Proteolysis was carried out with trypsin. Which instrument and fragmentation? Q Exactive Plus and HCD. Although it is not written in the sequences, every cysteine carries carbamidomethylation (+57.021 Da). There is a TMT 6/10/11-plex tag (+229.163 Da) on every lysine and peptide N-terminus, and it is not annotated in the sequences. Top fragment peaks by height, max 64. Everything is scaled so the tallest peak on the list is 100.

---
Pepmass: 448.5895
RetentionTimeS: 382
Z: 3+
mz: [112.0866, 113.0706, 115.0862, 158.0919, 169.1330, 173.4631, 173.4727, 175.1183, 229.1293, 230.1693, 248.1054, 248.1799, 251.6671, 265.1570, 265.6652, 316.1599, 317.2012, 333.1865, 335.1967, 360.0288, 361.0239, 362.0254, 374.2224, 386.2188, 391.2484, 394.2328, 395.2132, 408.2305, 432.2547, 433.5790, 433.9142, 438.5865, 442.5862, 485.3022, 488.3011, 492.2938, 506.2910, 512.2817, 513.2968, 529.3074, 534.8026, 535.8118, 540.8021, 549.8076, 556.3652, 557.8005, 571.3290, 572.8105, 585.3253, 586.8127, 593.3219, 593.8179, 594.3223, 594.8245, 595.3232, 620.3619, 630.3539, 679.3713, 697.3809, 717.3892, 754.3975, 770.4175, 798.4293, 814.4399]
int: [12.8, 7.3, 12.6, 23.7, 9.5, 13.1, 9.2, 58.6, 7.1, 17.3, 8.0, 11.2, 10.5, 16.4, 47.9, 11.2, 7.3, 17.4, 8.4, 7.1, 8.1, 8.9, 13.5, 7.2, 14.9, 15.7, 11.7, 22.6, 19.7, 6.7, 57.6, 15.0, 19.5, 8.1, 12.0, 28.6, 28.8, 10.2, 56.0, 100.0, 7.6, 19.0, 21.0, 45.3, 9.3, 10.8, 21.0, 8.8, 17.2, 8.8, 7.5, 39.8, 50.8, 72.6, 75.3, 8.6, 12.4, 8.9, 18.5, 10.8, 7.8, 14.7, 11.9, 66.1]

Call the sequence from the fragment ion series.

The precursor sits at m/z 448.5895 with charge 3+, so the neutral mass is 1342.747 Da.

Reading from the C-terminal end, the y series starts at water plus a proton (19.018):
y1 175.1183: +156.1005 = R
y3 333.1865: +158.0682 = tentatively A + S, or G + T, order unknown
y4 432.2547: +99.0682 = V
y5 529.3074: +97.0527 = P
y6 630.3539: +101.0465 = T
y7 717.3892: +87.0353 = S
y8 814.4399: +97.0507 = P
Interval from the last y ion to the full peptide (MH+): 529.31 = a gap, not read here

Reading from the N-terminal end, the b series starts at a proton (1.007):
b1 317.2012: +316.1939 = S with the terminal +229.16
b2 374.2224: +57.0212 = G

Given the precursor mass, the b ion at 374.2224 and the y ion at 814.4399 break bonds that are 156.10 apart: R

Sequence with mass gaps: SGRPSTPV[158.0682]R.

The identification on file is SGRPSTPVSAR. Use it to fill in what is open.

158.0682 = SA (calculated 158.069)
Total: 1342.752 Da calculated, 1342.747 Da from the precursor.

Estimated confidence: 0.99
Fragment assignments: {"175.1183": "y1", "333.1865": "y3", "432.2547": "y4", "529.3074": "y5", "265.1570": "y5²⁺", "630.3539": "y6", "717.3892": "y7", "814.4399": "y8", "317.2012": "b1", "374.2224": "b2", "265.6652": "b3²⁺", "408.2305": "b6²⁺", "506.2910": "b8²⁺", "549.8076": "b9²⁺", "585.3253": "b10²⁺", "158.0919": "y1-NH3", "229.1293": "y2-NH3", "316.1599": "y3-NH3", "512.2817": "y5-NH3", "513.2968": "b3-NH3", "697.3809": "b5-NH3", "798.4293": "b6-NH3", "540.8021": "b9-H2O²⁺", "442.5862": "prec-H2O³⁺", "112.0866": "immonium R-NH3", "230.1693": "whole tag"}